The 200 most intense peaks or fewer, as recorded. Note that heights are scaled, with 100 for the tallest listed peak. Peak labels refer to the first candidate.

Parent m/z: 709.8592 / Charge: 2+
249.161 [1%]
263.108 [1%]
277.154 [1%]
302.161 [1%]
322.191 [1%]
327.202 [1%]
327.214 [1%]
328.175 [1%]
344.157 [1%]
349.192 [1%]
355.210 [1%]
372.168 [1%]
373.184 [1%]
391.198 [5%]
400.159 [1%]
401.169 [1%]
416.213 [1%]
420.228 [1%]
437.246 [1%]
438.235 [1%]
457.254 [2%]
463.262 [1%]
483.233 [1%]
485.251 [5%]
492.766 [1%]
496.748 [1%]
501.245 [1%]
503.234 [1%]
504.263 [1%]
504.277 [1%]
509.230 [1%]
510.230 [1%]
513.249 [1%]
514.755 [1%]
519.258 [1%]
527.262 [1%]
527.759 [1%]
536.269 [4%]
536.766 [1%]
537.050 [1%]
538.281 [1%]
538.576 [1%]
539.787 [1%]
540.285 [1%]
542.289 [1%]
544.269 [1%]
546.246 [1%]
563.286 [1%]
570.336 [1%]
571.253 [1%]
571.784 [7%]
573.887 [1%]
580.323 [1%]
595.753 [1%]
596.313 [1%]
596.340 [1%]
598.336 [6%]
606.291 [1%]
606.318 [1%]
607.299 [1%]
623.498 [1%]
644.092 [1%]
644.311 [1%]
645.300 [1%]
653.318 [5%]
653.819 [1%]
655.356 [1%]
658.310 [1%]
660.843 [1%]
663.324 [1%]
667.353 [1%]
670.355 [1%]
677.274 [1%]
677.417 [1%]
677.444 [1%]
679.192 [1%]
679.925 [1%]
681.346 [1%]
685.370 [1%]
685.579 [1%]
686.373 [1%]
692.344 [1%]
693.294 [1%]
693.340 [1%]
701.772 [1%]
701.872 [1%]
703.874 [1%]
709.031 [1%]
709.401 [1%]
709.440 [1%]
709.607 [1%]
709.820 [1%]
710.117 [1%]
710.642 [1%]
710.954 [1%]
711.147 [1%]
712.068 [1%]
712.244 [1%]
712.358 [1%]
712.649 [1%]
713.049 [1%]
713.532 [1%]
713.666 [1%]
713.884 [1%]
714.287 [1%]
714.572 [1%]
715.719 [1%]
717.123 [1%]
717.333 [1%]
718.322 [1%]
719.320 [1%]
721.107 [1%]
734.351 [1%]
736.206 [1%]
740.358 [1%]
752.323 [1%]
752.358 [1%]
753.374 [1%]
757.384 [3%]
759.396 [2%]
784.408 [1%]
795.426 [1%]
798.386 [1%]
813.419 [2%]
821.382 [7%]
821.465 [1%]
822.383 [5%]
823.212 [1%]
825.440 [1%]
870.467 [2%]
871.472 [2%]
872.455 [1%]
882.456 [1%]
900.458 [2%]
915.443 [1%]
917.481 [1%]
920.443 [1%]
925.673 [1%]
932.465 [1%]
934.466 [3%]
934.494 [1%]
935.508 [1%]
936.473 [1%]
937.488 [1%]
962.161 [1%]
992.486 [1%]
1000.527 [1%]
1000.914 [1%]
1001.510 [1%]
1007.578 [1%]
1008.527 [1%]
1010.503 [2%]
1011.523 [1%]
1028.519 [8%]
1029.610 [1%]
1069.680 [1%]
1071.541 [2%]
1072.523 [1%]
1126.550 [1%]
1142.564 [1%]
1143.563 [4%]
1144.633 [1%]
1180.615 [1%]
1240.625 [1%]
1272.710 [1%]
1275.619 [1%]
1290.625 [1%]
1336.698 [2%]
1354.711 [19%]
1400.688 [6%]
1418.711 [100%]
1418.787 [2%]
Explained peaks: 249.161 is a2, 277.154 is b2, 327.202 is y3-CH4SO, 344.157 is QSQ internal, 372.168 is YAH internal, 391.198 is y3, 416.213 is LSQS internal, 457.254 is a4, 485.251 is b4, 514.755 is b9++, 519.258 is y4, 527.262 is y9-H2O++, 527.759 is y9-H2O++ M+1, 536.269 is y9++, 536.766 is y9++ M+1, 539.787 is y10-CH4SO++, 563.286 is b10++, 571.784 is y10++, 580.323 is b5-H2O, 598.336 is b5, 606.291 is y5, 644.311 is y11-H2O++, 653.318 is y11++, 653.819 is y11++ M+1, 667.353 is b6-H2O, 670.355 is y6-CH4SO, 685.370 is b6, 686.373 is b6 M+1, 717.333 is y6-NH3, 734.351 is y6, 757.384 is y7-CH4SO, 795.426 is b7-H2O, 813.419 is b7, 821.382 is y7, 822.383 is y7 M+1, 870.467 is y8-CH4SO, 882.456 is b8-H2O, 900.458 is b8, 934.466 is y8, 1000.527 is a9, 1010.503 is b9-H2O, 1028.519 is b9, 1071.541 is y9, 1142.564 is y10, 1418.711 is precursor
Proposed peptides:
1. LYAHLSQSQPM(ox)K	99%
PTMs: oxidation on M11
Backbone bonds with an ion: 10 of 11
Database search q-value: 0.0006
Residues whose order the peaks leave open: M11-K12

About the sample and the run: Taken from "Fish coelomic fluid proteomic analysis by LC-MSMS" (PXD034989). Sample details: organism: Oncorhynchus mykiss. The sample was digested using trypsin. Measured on timsTOF Pro.